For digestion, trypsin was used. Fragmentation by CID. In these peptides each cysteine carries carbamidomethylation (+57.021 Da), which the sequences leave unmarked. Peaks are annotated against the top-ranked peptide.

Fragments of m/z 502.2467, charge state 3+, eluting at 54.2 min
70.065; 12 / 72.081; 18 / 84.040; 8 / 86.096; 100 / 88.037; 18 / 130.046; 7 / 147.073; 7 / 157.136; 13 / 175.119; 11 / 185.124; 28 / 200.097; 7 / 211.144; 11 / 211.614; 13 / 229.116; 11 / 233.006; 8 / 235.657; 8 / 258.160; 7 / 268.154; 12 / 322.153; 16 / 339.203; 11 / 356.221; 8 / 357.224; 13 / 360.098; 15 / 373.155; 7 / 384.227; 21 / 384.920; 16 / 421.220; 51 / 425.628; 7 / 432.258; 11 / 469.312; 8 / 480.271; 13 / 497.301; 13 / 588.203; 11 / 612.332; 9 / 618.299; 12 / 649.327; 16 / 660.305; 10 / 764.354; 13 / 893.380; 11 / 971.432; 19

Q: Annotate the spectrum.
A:
  72.08 V immonium
  86.10 L/I immonium
  88.04 D immonium
  157.14 a2
  175.12 y1
  185.12 b2
  229.12 internal-ID
  322.15 y2
  357.22 y3-64
  384.23 b4
  421.22 y3
  469.31 a5
  480.27 b5-17
  497.30 b5
  612.33 b6
  649.33 y5
  764.35 y6
  971.43 b9

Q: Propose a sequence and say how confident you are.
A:
1. LAAQIDEDDLVM(ox)R (prob. 0.99)

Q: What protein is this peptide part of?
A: NADH dehydrogenase (nuoB, I3R385), residues 214 to 226.